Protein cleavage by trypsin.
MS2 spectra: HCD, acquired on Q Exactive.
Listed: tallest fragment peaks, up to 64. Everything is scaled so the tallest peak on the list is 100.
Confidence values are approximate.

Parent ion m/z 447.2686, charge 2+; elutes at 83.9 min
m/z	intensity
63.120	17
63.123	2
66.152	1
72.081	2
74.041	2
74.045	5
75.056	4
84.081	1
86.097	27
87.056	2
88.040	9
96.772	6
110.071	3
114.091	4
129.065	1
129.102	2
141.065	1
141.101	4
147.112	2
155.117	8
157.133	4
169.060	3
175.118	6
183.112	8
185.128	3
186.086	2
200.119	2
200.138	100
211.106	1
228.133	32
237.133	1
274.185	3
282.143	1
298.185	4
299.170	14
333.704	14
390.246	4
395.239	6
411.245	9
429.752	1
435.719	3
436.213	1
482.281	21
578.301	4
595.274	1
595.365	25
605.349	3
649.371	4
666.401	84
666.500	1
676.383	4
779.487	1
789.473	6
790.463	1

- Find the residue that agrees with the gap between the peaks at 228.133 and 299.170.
  Gap: 71.037 | Match: alanine (A) | Residue mass: 71.037

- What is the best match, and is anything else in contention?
  NIALAHVR (secure, 99%)

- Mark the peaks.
  72.08	imm. V
86.10	imm. L/I
87.06	a(1)
110.07	imm. H
157.13	IA-CO internal
175.12	y(1)
185.13	IA internal
200.14	a(2)
211.11	b(2)-NH3
228.13	b(2)
237.13	HV internal
274.19	y(2)
282.14	b(3)-NH3
298.19	y(5) 2+
299.17	b(3)
333.70	y(6) 2+
390.25	y(7) 2+
411.25	y(3)
482.28	y(4)
595.37	y(5)
649.37	y(6)-NH3
666.40	y(6)
779.49	y(7)